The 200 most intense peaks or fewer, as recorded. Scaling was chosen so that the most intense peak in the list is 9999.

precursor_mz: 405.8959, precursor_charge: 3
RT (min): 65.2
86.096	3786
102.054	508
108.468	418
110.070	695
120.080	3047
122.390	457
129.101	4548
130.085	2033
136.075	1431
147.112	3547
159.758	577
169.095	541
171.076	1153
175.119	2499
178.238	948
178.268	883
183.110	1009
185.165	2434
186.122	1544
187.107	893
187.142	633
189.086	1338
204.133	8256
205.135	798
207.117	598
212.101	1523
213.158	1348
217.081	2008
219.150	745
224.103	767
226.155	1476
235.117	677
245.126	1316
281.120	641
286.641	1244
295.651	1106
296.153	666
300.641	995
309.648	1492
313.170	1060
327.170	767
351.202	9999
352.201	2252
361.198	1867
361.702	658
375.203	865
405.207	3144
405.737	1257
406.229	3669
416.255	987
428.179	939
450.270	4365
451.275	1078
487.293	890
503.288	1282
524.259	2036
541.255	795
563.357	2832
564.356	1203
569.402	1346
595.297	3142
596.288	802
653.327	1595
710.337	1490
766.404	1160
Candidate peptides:
1. PKPNSELVFGK [0.99]
PTMs: none
Molecular formula: C56H90N14O16
Matched intensity: 58%
Bonds covered: 6 of 10
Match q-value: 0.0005
Observed mass: 1214.666 Da
Peak labels:
  147.112 y1 +K
  204.133 y2 +G
  351.202 y3 +F
  450.270 y4 +V
  563.357 y5 +L
  226.155 b2 +PK
  653.327 b6
  327.170 b6++
  766.404 b7 +L
  129.101 y1-H2O
  130.085 y1-NH3
  186.122 y2-H2O
  187.107 y2-NH3
  185.165 LV-CO internal
  189.086 SE-CO internal
  212.101 PN internal
  213.158 LV internal
  217.081 SE internal
  428.179 PNSE internal
  86.096 Imm-L/I
  102.054 Imm-E
  120.080 Imm-F
  205.135 y2 iso1
  352.201 y3 iso1
  451.275 y4 iso1
  564.356 y5 iso1

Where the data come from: Recorded for this sample: organism: Saccharomyces cerevisiae. The digestion used trypsin. These are HCD spectra.